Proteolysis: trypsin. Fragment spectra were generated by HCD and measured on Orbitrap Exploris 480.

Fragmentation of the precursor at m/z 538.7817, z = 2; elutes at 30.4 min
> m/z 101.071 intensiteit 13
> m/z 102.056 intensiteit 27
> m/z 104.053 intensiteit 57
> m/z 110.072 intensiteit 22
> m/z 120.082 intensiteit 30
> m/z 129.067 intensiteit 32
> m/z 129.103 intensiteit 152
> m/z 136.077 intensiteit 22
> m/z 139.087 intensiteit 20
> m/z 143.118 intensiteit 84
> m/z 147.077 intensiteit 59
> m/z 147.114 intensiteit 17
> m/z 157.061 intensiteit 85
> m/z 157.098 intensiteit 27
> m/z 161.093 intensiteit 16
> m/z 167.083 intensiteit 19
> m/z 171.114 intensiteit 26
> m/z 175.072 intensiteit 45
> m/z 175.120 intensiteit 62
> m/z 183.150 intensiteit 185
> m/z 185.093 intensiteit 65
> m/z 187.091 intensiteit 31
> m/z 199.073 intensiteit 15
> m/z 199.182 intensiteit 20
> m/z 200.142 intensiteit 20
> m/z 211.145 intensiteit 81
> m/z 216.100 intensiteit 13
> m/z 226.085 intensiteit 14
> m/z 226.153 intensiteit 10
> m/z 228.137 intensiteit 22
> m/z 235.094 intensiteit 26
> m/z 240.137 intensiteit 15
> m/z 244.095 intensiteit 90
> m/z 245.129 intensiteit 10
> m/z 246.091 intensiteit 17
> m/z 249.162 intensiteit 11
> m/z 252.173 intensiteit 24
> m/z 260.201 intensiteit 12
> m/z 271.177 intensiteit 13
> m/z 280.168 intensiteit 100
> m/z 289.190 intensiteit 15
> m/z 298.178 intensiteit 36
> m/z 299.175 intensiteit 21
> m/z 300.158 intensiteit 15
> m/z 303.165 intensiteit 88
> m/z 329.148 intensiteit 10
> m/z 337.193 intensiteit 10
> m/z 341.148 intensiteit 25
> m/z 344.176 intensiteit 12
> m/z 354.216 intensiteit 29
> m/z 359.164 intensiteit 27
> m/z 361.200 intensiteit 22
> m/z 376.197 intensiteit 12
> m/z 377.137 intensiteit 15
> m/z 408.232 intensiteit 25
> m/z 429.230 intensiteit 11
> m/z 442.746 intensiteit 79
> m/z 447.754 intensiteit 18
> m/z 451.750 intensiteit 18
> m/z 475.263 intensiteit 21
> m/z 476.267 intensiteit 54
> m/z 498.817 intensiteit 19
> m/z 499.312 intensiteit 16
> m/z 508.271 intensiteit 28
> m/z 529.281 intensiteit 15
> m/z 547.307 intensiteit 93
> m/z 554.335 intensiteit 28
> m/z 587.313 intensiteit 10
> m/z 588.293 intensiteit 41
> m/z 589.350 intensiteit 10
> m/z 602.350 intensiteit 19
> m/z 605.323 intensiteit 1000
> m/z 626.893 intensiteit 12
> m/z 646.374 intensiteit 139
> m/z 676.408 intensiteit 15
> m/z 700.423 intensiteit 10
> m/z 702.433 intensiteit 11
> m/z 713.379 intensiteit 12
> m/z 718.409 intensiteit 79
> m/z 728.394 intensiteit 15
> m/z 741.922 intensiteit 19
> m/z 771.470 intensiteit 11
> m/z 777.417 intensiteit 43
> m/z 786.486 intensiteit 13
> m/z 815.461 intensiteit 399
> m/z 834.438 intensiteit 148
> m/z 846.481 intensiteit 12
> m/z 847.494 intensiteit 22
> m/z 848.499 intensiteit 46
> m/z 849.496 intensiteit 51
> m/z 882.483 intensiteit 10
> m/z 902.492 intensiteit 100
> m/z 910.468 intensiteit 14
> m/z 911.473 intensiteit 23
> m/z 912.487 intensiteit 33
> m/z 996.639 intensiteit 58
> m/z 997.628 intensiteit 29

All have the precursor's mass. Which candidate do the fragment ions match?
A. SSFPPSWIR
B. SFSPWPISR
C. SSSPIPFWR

The peptide is SSSPIPFWR (C). For the b and y ions, the match counts are 4 for A, 1 for B and 11 for C.

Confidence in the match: 0.99
Labelled peaks: 120.082 is imm(F), 147.077 is a2, 157.061 is b2-H2O, 157.098 is SP-CO internal, 167.083 is SP-H2O internal, 175.072 is b2, 175.120 is y1, 183.150 is PI-CO internal, 185.093 is SP internal, 211.145 is PI internal, 244.095 is b3-H2O, 245.129 is PF internal, 280.168 is SPI-H2O internal, 298.178 is SPI internal, 303.165 is y4 2+, 341.148 is b4-H2O, 344.176 is y2-NH3, 361.200 is y2, 408.232 is y6 2+, 442.746 is y7-H2O 2+, 451.750 is y7 2+, 508.271 is y3, 587.313 is y4-H2O, 588.293 is y4-NH3, 605.323 is y4, 718.409 is y5, 815.461 is y6, 902.492 is y7
Probable co-eluting peptide: AGLGMVAGMLR (2+), giving 129.067 is b2, 299.175 is b4, 476.267 is y4, 529.281 is b6, 547.307 is y5, 646.374 is y6, 777.417 is y7, 834.438 is y8